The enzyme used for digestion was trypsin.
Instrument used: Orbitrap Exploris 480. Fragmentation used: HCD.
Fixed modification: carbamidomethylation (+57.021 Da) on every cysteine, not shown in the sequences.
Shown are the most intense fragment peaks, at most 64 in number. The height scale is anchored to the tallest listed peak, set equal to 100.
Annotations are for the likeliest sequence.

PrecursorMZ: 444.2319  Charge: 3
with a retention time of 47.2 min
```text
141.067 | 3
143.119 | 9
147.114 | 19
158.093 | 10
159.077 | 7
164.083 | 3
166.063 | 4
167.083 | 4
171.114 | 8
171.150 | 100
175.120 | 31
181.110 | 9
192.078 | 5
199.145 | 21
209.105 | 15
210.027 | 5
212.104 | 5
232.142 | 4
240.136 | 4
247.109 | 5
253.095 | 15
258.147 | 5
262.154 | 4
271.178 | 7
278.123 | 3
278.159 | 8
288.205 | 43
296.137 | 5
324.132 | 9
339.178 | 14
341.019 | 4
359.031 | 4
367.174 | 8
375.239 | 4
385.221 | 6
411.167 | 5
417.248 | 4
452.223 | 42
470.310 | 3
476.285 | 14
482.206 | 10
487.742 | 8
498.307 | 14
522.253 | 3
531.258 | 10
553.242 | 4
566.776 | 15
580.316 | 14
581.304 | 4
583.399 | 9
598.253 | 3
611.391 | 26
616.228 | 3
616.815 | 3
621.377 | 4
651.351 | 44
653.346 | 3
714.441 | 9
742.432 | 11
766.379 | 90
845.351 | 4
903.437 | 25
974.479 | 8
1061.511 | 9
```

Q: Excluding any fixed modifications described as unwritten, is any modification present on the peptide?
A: No modification to report.

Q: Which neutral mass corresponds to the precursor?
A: By the relation M = (m/z − 1.00728) × 3, M is 1329.674 Da.

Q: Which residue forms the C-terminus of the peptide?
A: Arginine, written R.

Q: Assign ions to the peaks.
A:
  175.120 y(1) +R
  288.205 y(2) +L
  417.248 y(3) +E
  580.316 y(4) +Y
  651.351 y(5) +A
  766.379 y(6) +D
  903.437 y(7) +H
  452.223 y(7)^2
  974.479 y(8) +A
  487.742 y(8)^2
  1061.511 y(9) +S
  531.258 y(9)^2
  566.776 y(10)^2 +A
  199.145 b(2) +VV
  522.253 b(10)^2
  158.093 y(1)-NH3
  271.178 y(2)-NH3
  171.150 a(2)
  141.067 internal AS-H2O
  143.119 internal VA-CO
  159.077 internal AS
  171.114 internal VA
  181.110 internal AH-CO
  209.105 internal AH
  240.136 internal VAS-H2O
  253.095 internal HD
  258.147 internal VAS
  296.137 internal SAH
  324.132 internal AHD
  367.174 internal ASAH
  411.167 internal SAHD

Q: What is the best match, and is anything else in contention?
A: VVASAHDAYELR
Confidence: 99%

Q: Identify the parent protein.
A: Large ribosomal subunit protein eL22 (RpL22, Q5UAR7), residues 121 to 132.

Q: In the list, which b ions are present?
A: b2 and b10.